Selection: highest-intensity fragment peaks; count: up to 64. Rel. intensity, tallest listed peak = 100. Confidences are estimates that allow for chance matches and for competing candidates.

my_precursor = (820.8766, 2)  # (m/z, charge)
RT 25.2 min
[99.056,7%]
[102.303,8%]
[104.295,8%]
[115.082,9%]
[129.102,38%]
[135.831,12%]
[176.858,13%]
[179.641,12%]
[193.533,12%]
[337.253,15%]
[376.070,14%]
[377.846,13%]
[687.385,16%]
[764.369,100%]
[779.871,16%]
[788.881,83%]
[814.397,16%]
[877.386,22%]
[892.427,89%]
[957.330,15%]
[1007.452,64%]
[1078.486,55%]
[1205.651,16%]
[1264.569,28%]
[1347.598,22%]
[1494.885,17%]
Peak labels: 764.369: y_7; 892.427: y_9; 1007.452: y_10; 1078.486: y_11; 1264.569: y_12; 877.386: b_8; 1347.598: y_13-CH4SO; 788.881: prec-CH4SO^2+
Peptide call: KTM(ox)WADGAPGYQSGR (confidence 90%)
PTMs: oxidation on M3; Formula: C70H105N21O23S; Calculated mass: 1639.7413 Da; Precursor error: -1.6 ppm; Matched intensity: 64%; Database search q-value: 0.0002; Measured neutral mass: 1639.739 Da; Residues whose order the peaks leave open: K1-M3, G7-A8, P9-R15

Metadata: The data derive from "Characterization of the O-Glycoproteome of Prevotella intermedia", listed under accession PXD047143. The sample was taken from Prevotella intermedia ATCC 25611 = DSM 20706. Experimental condition: strain: ATCC 25611. Cleaved with trypsin. Instrument = Orbitrap Fusion Lumos.